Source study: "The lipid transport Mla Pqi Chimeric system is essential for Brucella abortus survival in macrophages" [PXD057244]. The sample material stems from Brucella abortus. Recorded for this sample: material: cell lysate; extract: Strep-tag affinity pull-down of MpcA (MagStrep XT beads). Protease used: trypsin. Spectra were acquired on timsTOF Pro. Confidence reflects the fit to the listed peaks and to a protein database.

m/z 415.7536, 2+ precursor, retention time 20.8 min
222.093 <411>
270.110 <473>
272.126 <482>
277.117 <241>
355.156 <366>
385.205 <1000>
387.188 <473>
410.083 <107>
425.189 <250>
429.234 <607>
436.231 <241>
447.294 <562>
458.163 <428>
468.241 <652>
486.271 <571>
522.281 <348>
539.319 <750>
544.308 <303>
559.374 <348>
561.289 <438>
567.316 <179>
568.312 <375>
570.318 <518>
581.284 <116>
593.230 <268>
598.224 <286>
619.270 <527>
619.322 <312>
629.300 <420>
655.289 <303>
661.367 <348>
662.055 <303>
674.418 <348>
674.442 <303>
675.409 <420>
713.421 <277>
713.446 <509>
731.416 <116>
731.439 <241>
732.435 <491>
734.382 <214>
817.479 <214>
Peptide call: VGDIVTVK (prob. 98%)
Modified residues: none
Calculated monoisotopic mass: 829.4909 Da
Precursor error: +2.1 ppm
Intensity explained: 18%
Bond coverage: 4 of 7
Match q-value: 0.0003
Observed mass: 829.493 Da
What each peak is: b3 272.126; b4 385.205; y5 559.374; b6-H2O 567.316; y6 674.418; y7-H2O 713.421; y7 731.439